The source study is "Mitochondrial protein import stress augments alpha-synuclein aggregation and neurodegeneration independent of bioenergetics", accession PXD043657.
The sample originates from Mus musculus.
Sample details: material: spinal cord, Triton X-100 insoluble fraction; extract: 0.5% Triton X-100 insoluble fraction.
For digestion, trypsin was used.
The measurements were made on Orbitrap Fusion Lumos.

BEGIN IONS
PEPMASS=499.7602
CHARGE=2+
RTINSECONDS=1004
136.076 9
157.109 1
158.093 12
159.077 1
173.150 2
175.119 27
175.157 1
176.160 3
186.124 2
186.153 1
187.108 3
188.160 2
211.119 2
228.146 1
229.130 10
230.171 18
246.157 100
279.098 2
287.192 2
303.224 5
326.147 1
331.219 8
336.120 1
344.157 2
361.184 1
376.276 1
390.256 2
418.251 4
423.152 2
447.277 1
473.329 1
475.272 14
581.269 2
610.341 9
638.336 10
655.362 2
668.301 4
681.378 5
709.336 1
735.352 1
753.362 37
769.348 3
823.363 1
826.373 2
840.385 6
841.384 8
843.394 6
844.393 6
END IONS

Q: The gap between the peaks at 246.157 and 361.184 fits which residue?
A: They sit 115.027 apart, and that matches aspartate (D) (residue mass 115.027).

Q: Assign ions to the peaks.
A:
* 136.076 = imm(Y)
* 157.109 = y_1-H2O
* 158.093 = y_1-NH3
* 175.119 = y_1
* 228.146 = y_2-H2O
* 229.130 = y_2-NH3
* 230.171 = cleaved tag
* 246.157 = y_2
* 279.098 = YD internal
* 303.224 = a_1
* 331.219 = b_1
* 336.120 = GYD internal
* 344.157 = y_3-NH3
* 361.184 = y_3
* 390.256 = a_2
* 418.251 = b_2
* 423.152 = SGYD internal
* 447.277 = a_3
* 475.272 = b_3
* 581.269 = y_5
* 610.341 = a_4
* 638.336 = b_4
* 668.301 = y_6
* 735.352 = b_5-H2O
* 753.362 = b_5

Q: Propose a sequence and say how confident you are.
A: {"[TMT6plex]-TSGYDAR": "99%"}

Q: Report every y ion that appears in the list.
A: y1, y2, y3, y5 and y6.

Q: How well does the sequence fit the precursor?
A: Against the calculated m/z of 499.7589, the error is +2.7 ppm.

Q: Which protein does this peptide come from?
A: Glycine receptor subunit alpha-1 (Glra1, Q64018), residues 49 to 55; number of other genes with the same peptide: 3.